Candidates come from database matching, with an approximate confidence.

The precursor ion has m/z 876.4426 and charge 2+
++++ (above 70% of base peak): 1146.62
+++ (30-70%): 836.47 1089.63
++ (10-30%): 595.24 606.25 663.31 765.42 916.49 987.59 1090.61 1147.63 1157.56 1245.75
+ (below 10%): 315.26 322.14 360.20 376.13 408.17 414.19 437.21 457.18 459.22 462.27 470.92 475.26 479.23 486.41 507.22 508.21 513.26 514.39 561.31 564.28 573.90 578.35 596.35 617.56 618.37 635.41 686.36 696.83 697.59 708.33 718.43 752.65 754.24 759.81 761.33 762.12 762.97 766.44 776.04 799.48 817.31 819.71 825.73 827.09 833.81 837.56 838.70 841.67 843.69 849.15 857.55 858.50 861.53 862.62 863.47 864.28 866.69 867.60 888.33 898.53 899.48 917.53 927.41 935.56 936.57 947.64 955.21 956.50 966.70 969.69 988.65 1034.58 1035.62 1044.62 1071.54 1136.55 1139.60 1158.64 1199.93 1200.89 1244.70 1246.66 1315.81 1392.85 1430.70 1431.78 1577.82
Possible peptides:
  VMEFVGPGVAGLSADFR, confident
Molecular formula: C79H122N20O23S
Precursor mass error: -0.3 ppm
Share of listed intensity explained: 75%
Cleavages seen: 14 of 16
Protein's organism: Butyrivibrio fibrisolvens
Precursor neutral mass: 1750.871 Da
Peak identities: y2 = 322.14; y3 = 437.21; a4 = 479.23; b4 = 507.22; y12++ = 573.90; y5 = 595.24; y5 isotope = 596.35; b5 = 606.25; b6 = 663.31; y14++ = 696.83; y6 = 708.33; y7 = 765.42; y7 isotope = 766.44; b8-H2O = 799.48; b8 = 817.31; y16++ = 827.09; y8 = 836.47; y8 isotope = 837.56; p-H2O++ = 867.60; b9-H2O = 898.53; b9-H2O isotope = 899.48; b9 = 916.49; y9 = 935.56; y9 isotope = 936.57; b10 = 987.59; b10 isotope = 988.65; b11 = 1044.62; y11 = 1089.63; y11 isotope = 1090.61; y12 = 1146.62; y12 isotope = 1147.63; b12 = 1157.56; b12 isotope = 1158.64; b13 = 1244.70; y13 = 1245.75; y13 isotope = 1246.66; y14 = 1392.85; b15 = 1430.70; b15 isotope = 1431.78; b16 = 1577.82

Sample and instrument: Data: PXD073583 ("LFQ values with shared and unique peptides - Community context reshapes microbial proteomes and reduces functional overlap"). Experimental condition: medium: YCFA medium. Protein digestion was performed with trypsin. Method used for fragmentation: CID. MS2 resolution: low (0.5 m/z tolerance).